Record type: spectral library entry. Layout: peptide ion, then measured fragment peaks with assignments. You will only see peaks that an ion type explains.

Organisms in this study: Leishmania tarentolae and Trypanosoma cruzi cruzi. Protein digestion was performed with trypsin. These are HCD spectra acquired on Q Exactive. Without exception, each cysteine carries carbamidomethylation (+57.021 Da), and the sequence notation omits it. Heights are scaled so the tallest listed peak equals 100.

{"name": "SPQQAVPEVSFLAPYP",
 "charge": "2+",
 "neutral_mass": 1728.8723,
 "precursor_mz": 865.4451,
 "mz": [120.08, 136.08, 141.10, 169.10, 201.12, 226.12, 227.10, 229.12, 235.11, 261.12, 279.13, 295.14, 299.17, 326.17, 332.16, 348.19, 354.18, 376.19, 413.20, 419.23, 425.21, 427.23, 441.21, 447.22, 484.25, 494.24, 495.22, 512.25, 524.29, 560.27, 583.32, 593.30, 594.29, 611.31, 673.36, 837.41, 936.49, 1005.50, 1023.51, 1152.57, 1170.58, 1283.66, 1354.70],
 "int": [39, 16, 5, 10, 4, 6, 7, 4, 2, 100, 18, 2, 2, 12, 9, 4, 10, 42, 3, 3, 7, 2, 6, 11, 2, 2, 3, 22, 9, 3, 10, 6, 6, 41, 5, 5, 6, 12, 7, 2, 8, 4, 6],
 "ann": ["imm F", "imm Y", "internal AP-CO", "internal AP", "internal EV-CO", "internal PQ", "internal PE", "internal EV", "internal SF", "y2-H2O", "y2", "b3-H2O", "internal QAV", "internal VPE", "internal APY", "internal SFL", "internal PQQ", "y3", "internal PEVS", "internal SFLA", "internal PQQA", "internal QQAV", "b4", "y4", "a5", "b5-H2O", "b5-NH3", "b5", "internal PQQAV", "internal PEVSF", "a6", "b6-H2O", "b6-NH3", "b6", "internal PEVSFL", "b8", "b9", "b10-H2O", "b10", "b11-H2O", "b11", "b12", "b13"]}
Estimated confidence: 99%

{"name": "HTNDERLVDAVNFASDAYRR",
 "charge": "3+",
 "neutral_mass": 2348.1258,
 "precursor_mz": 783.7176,
 "mz": [175.12, 211.12, 239.11, 262.12, 283.16, 331.22, 333.16, 391.21, 450.17, 468.18, 493.25, 540.76, 548.29, 550.27, 565.32, 567.27, 576.28, 597.23, 626.32, 635.32, 663.32, 680.35, 682.83, 749.38, 750.36, 753.33, 767.38, 777.71, 798.92, 821.39, 838.42, 932.97, 941.48, 968.46, 990.49, 1080.51, 1088.02, 1097.53, 1099.53, 1232.62, 1250.62, 1252.60, 1269.65, 1364.66, 1784.82],
 "int": [100, 7, 47, 3, 59, 3, 4, 4, 9, 37, 8, 8, 6, 7, 27, 5, 10, 7, 5, 50, 5, 8, 17, 6, 10, 5, 14, 23, 4, 14, 11, 4, 8, 7, 5, 68, 10, 4, 11, 5, 9, 9, 7, 7, 31],
 "ann": ["y1", "a2", "b2", "internal NF", "y4++", "y2", "internal NFA", "internal AYR", "b4-H2O", "b4", "y8++", "b9++", "y4-NH3", "y9++", "y4", "b10-H2O++", "b10++", "b5", "y11-H2O++", "y11++", "y5-NH3", "y5", "b12++", "y6-H2O", "y6-NH3", "b6", "y6", "parent-H2O+++", "y14++", "y7-NH3", "y7", "y16-NH3++", "y16++", "y8-NH3", "y17-NH3++", "b9", "b19++", "y19-H2O++", "y9", "b11-H2O", "b11", "y11-NH3", "y11", "b12", "b16"]}
Estimated confidence: 99%